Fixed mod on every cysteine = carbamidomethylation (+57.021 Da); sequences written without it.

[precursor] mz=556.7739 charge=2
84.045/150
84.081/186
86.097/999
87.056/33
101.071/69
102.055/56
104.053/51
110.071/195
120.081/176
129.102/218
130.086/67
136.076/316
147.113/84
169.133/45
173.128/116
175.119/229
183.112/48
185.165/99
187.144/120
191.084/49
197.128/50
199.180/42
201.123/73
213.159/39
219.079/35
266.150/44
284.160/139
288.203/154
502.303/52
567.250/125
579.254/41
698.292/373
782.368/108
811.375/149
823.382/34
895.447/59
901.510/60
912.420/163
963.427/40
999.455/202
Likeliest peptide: ISTIMNYDR
Confidence: 0.99
Formula: C47H77N13O16S | Bond coverage: 6 of 8 | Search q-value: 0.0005 | Organism: Mytilus edulis | Measured neutral mass: 1111.533 Da | Stretches of unproven order: N6-D8
Assignments: 86.097 -> imm(L/I), 87.056 -> imm(N), 104.053 -> imm(M), 136.076 -> imm(Y), 173.128 -> a2, 175.119 -> y1, 183.112 -> b2-H2O, 201.123 -> b2, 284.160 -> b3-H2O, 567.250 -> y4, 698.292 -> y5, 811.375 -> y6, 912.420 -> y7, 999.455 -> y8

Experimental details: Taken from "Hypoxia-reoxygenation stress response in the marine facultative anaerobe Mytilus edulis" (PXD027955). The sample under study is from Mytilus edulis. The sample: material: digestive gland mitochondria; extract: phosphoprotein enrichment; treatment: hypoxia-reoxygenation (10 min anoxia, 15 min reoxygenation). Digestion was done with trypsin. Which instrument? Q Exactive.